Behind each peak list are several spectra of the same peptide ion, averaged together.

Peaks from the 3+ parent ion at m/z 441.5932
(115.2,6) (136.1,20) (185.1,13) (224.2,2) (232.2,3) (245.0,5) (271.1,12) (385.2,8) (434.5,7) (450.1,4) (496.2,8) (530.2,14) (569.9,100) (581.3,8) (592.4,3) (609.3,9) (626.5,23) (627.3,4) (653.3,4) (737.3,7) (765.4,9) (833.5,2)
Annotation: y2 +GR 232.2, y5 +QIG 530.2, y10 2+ 569.9, y11 2+ +L 626.5, b2 +AL 185.1, y4-NH3 385.2, a3 or y3-H2O 271.1
Interpretation: ALNRPQLQIGGR - 0.90
Calculated mass: 1321.7579 Da

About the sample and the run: The sample material stems from Zea mays. Fragmentation by HCD. MS2 resolution: low (0.5 m/z tolerance).